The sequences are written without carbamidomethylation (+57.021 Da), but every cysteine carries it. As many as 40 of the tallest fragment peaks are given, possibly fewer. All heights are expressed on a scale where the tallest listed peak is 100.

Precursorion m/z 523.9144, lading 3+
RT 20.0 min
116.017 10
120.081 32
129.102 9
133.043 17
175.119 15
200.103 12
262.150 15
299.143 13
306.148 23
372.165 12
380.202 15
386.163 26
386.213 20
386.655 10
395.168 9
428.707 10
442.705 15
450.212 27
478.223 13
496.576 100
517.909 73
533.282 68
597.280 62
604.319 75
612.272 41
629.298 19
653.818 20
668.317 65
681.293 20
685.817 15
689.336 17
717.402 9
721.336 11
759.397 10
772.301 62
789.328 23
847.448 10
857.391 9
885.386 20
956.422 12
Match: QATRGDCLAFQM[+15.9949]R (prob. 0.99)
Mass error: +1.6 ppm | Backbone bonds with an ion: 8 of 12 | Source protein: ADP-ribosylation factor-like protein 6-interacting protein 4 (ARL6IP4, Q66PJ3) | Residues: 220-232 | Organism: Homo sapiens | Order not shown by the fragments: T3-D6, Q11-M12
Peak annotations: 120.081 -> immonium F, 133.043 -> immonium C(cam), 175.119 -> y1, 200.103 -> b2, 299.143 -> y4^2+, 306.148 -> b6-18^2+, 386.163 -> b7-18^2+, 386.213 -> y3-64, 386.655 -> b7-17^2+, 395.168 -> b7^2+, 442.705 -> b8-18^2+, 450.212 -> y3, 478.223 -> b9-18^2+, 517.909 -> parent-18^3+, 533.282 -> y4-64, 597.280 -> y4, 604.319 -> y5-64, 612.272 -> b6-17, 629.298 -> b6, 653.818 -> y11-64^2+, 668.317 -> y5, 685.817 -> y11^2+, 689.336 -> y12-64^2+, 717.402 -> y6-64, 721.336 -> y12^2+, 772.301 -> b7-17, 789.328 -> b7, 885.386 -> b8-17, 956.422 -> b9-17

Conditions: organism=Homo sapiens. Experimental condition: strain: HEK293T; material: cells. Protein cleavage by trypsin. Fragmentation type: HCD.